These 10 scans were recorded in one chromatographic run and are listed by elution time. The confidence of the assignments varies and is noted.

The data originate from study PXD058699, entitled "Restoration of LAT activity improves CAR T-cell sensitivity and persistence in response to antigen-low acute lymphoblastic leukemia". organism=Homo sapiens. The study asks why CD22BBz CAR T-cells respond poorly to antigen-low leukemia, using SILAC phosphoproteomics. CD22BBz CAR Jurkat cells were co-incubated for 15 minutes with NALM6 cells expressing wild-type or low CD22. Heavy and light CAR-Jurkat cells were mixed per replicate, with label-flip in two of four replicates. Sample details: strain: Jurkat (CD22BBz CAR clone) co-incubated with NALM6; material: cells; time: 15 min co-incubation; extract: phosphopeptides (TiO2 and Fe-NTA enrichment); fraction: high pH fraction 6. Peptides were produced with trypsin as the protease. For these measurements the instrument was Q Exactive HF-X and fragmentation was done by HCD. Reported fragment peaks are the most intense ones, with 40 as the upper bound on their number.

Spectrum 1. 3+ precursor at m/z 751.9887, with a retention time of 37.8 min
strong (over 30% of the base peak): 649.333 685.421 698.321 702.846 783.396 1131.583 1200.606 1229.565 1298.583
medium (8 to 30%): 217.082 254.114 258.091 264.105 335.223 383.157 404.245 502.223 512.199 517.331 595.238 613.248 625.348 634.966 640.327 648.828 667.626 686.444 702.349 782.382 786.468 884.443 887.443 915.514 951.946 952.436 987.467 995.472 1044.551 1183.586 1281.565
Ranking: {"T(ph)EGTAHSSNTSDVDFTGASSAK(+4)": "15%", "TEGTAHSSNTS(ph)DVDFTGASSAK(+4)": "10%", "TEGTAHSS(ph)NTSDVDFTGASSAK(+4)": "10%", "TEGTAHS(ph)SNTSDVDFTGASSAK(+4)": "10%", "something unlisted": "55%"}
These differ only in where the modification sits.
Measured neutral mass: 2252.944 Da
Fragment ions for the first candidate:
mz,ion
625.348,y7
887.443,y9

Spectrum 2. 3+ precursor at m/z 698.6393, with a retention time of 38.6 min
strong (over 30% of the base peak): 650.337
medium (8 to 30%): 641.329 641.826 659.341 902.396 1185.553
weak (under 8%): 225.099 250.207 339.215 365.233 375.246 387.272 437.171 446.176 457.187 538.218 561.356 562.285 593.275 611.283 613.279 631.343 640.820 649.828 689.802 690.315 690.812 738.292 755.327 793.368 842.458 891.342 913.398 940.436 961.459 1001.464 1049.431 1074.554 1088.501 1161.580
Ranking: {"ER(+6)DHS(ph)PTPSVFNSDEER(+6)": "80%", "ER(+6)DHSPT(ph)PSVFNSDEER(+6)": "5%"}
These differ only in where the modification sits.
Measured neutral mass: 2092.896 Da
Fragment ions for the first candidate:
mz,ion
755.327,y6
902.396,y7
1001.464,y8
1088.501,y9
1185.553,y10
593.275,y10(2+)
613.279,b5-H3PO4
891.342,b7-H2O
446.176,b7-H2O(2+)
538.218,b9-H2O(2+)

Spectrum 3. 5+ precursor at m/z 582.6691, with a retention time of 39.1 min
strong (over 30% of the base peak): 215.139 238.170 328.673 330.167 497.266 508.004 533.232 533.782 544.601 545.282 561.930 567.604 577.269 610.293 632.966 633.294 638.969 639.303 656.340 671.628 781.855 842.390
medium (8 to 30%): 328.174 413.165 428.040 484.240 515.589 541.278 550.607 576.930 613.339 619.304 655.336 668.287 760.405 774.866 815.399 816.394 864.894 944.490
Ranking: unassigned
Measured neutral mass: 2908.309 Da

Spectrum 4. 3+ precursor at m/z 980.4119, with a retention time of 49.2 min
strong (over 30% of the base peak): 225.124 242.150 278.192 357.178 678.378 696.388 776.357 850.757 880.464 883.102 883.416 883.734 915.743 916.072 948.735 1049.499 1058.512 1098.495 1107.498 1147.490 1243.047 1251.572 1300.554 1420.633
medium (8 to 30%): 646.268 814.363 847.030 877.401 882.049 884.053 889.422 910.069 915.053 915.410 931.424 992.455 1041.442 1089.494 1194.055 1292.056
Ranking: {"LQDSSDPDTGSEEEGSSR(+6)LS(ph)PPHS(ph)PR(+6)": "40%", "LQDSSDPDTGSEEEGSS(ph)R(+6)LSPPHS(ph)PR(+6)": "5%", "LQDSSDPDTGSEEEGS(ph)SR(+6)LSPPHS(ph)PR(+6)": "5%", "something unlisted": "50%"}
These differ only in where the modification sits.
Measured neutral mass: 2938.214 Da
Fragment ions for the first candidate:
mz,ion
278.192,y2
776.357,y6
1041.442,y18(2+)
1147.490,y20(2+)
242.150,b2
357.178,b3
646.268,b6
678.378,y6-H3PO4
992.455,y18-H3PO4(2+)
1098.495,y20-H3PO4(2+)
1243.047,y23-H3PO4(2+)
1300.554,y24-H3PO4(2+)
225.124,b2-NH3

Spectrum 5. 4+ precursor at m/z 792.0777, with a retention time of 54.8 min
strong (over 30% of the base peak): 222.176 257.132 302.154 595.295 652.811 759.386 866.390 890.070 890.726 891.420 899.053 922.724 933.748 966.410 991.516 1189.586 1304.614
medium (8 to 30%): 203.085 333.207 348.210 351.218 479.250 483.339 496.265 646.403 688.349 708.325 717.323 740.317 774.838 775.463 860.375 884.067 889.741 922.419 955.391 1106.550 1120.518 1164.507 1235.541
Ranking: {"GLMAGGR(+6)PEGQYS(ph)EDEDT(ph)DTDEYK(+4)EAK(+4)": "65%", "GLMAGGR(+6)PEGQY(ph)SEDEDT(ph)DTDEYK(+4)EAK(+4)": "20%"}
These differ only in where the modification sits.
Measured neutral mass: 3164.282 Da
Fragment ions for the first candidate:
mz,ion
222.176,y2
351.218,y3
483.339,y4
646.403,y5
991.516,y8
496.265,y8(2+)
1106.550,y9
955.391,y24(3+)
302.154,b3
333.207,y3-H2O
1189.586,y10-H3PO4
595.295,y10-H3PO4(2+)
1304.614,y11-H3PO4
652.811,y11-H3PO4(2+)
774.838,y13-H3PO4(2+)
348.210,int. AGGR(+6)

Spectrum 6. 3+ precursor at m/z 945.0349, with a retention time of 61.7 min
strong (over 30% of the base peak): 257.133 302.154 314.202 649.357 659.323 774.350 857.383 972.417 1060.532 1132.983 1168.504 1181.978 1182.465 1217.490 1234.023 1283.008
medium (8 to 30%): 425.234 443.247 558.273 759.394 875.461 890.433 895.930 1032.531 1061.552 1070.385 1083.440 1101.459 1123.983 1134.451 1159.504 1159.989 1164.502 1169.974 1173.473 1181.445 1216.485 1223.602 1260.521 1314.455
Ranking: {"GLMAGGR(+6)PEGQYS(ph)EDEDT(ph)DTDEYK(+4)": "95%"}
Error: +2.6 ppm; Measured neutral mass: 2832.083 Da
Fragment ions:
mz,ion
314.202,y2
443.247,y3
558.273,y4
659.323,y5
774.350,y6
1070.385,y8
1314.455,y10
302.154,b3
649.357,b7
875.461,b9
1060.532,b11
1223.602,b12
425.234,y3-H2O
857.383,y7-H3PO4
972.417,y8-H3PO4
1101.459,y9-H3PO4
1216.485,y10-H3PO4
1181.978,y20-H3PO4(2+)
1217.490,y21-H3PO4(2+)
1283.008,y22-H3PO4(2+)

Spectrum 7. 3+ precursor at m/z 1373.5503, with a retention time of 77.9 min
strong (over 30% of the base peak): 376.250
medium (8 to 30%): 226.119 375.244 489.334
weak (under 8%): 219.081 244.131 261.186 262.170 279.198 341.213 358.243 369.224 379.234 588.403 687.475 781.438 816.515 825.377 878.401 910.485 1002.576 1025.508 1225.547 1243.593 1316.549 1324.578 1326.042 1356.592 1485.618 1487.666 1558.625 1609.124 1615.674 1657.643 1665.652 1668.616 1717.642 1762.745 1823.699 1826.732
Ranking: {"M(ox)APPPK(+4)EVEEDS(ph)EDEEMSEDEEDDS(ph)SGEEVVIPQK(+4)": "20%", "M(ox)APPPK(+4)EVEEDS(ph)EDEEMSEDEEDDSS(ph)GEEVVIPQK(+4)": "15%", "M(ox)APPPK(+4)EVEEDSEDEEMS(ph)EDEEDDS(ph)SGEEVVIPQK(+4)": "15%", "M(ox)APPPK(+4)EVEEDSEDEEMS(ph)EDEEDDSS(ph)GEEVVIPQK(+4)": "15%", "something unlisted": "35%"}
These differ only in where the modification sits.
Measured neutral mass: 4117.629 Da
Fragment ions for the first candidate:
mz,ion
279.198,y2
376.250,y3
489.334,y4
588.403,y5
687.475,y6
816.515,y7
1002.576,y9
219.081,b2
1243.593,b11
261.186,y2-H2O
262.170,y2-NH3
358.243,y3-H2O
226.119,int. PQ

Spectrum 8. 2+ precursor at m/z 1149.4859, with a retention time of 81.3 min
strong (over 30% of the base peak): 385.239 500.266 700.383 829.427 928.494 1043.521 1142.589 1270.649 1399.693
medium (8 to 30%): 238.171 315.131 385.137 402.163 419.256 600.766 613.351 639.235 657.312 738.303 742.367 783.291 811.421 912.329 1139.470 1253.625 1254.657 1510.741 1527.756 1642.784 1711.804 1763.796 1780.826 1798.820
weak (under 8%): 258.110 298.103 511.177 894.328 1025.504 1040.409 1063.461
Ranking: {"GQESSS(ph)DQEQVDVESIDFSK(+4)": "55%", "GQESS(ph)SDQEQVDVESIDFSK(+4)": "45%"}
These differ only in where the modification sits.
Measured neutral mass: 2296.957 Da
Fragment ions for the first candidate:
mz,ion
238.171,y2
385.239,y3
500.266,y4
613.351,y5
700.383,y6
829.427,y7
928.494,y8
1043.521,y9
1142.589,y10
1270.649,y11
1399.693,y12
1527.756,y13
1642.784,y14
315.131,b3
402.163,b4
811.421,y7-H2O
1025.504,y9-H2O
1253.625,y11-NH3
1711.804,y15-H3PO4
1798.820,y16-H3PO4
298.103,b3-NH3
385.137,b4-NH3
258.110,int. QE

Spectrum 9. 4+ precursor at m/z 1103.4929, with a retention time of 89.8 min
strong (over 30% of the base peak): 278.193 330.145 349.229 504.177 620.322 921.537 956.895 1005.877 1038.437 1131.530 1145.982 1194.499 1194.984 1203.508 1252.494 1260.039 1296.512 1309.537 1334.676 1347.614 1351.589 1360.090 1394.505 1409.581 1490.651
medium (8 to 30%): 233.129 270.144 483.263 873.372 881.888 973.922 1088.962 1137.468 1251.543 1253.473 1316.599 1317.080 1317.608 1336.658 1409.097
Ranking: {"SSISSVLK(+4)DPDSNPYSLLDNTES(ph)DQTADTDASESHHSTNR(+6)": "80%", "SSISSVLK(+4)DPDSNPYSLLDNTESDQT(ph)ADTDASESHHSTNR(+6)": "10%"}
These differ only in where the modification sits.
Measured neutral mass: 4409.942 Da
Fragment ions for the first candidate:
mz,ion
483.263,y4
620.322,y5
1131.530,y10
1347.614,y12
881.888,y16(2+)
1194.984,y21(2+)
1252.494,y22(2+)
1409.097,y25(2+)
1490.651,y26(2+)
921.537,b9
1334.676,b13
233.129,y4-H2O(2+)
873.372,y16-NH3(2+)
973.922,y18-H3PO4(2+)
1038.437,y19-H3PO4(2+)
1088.962,y20-H3PO4(2+)
1145.982,y21-H3PO4(2+)
1203.508,y22-H3PO4(2+)
1260.039,y23-H3PO4(2+)
1360.090,y25-H3PO4(2+)
270.144,b3-H2O
1316.599,b24-NH3(2+)

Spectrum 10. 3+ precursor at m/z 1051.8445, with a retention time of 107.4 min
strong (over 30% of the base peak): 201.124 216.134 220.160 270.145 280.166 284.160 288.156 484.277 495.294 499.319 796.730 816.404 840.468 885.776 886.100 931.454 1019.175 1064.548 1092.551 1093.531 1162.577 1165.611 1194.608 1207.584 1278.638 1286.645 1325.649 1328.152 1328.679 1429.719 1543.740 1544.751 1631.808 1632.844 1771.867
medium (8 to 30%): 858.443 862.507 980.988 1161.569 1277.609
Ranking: {"TVSLT(ph)PSPTTQVETPDLVDHDNTSPLFR(+6)": "60%", "TVSLTPS(ph)PTTQVETPDLVDHDNTSPLFR(+6)": "25%", "something unlisted": "15%"}
These differ only in where the modification sits.
Measured neutral mass: 3152.512 Da
Fragment ions for the first candidate:
mz,ion
840.468,y7
1092.551,y9
1207.584,y10
1631.808,y14
816.404,y14(2+)
931.454,y16(2+)
980.988,y17(2+)
1194.608,y21(2+)
1286.645,y23(2+)
201.124,b2
288.156,b3
1328.152,y24-H3PO4(2+)
270.145,b3-H2O
484.277,b5-H3PO4
1019.175,parent-H3PO4(3+)